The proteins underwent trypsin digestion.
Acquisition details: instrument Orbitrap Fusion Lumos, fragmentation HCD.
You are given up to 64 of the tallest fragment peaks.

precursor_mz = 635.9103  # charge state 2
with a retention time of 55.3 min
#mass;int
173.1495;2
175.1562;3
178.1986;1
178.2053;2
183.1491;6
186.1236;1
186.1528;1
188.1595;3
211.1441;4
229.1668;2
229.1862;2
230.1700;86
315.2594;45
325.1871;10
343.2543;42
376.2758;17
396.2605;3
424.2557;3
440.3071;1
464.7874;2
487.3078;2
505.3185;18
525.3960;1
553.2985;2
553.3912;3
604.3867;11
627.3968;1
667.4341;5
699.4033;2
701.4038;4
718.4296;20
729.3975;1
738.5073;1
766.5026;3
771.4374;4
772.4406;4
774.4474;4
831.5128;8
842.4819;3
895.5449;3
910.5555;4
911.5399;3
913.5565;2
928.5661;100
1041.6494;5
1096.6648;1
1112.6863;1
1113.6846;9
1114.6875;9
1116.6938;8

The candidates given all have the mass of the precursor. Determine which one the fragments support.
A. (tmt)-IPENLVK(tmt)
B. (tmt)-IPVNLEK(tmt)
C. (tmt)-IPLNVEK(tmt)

(tmt)-IPLNVEK(tmt), candidate C. Matched b and y fragment ions: 7 for A, 9 for B and 13 for C.

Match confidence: near certain
Ion assignments: 928.57 [y6] | 230.17 [tag ion] | 315.26 [a1] | 343.25 [b1] | 718.43 [y4] | 505.32 [y2] | 376.28 [y1] | 604.39 [y3] | 325.19 [int. PLN] | 831.51 [y5] | 183.15 [int. PL-CO] | 667.43 [b4] | 211.14 [int. PL] | 701.40 [y4-NH3] | 910.56 [y6-H2O] | 911.54 [y6-NH3] | 766.50 [b5] | 424.26 [int. PLNV] | 553.39 [b3] | 895.54 [b6] | 487.31 [y2-H2O] | 553.30 [int. PLNVE] | 464.79 [y6^2+] | 440.31 [b2] | 525.40 [a3] | 738.51 [a5] | 627.40 [precursor-NH3^2+]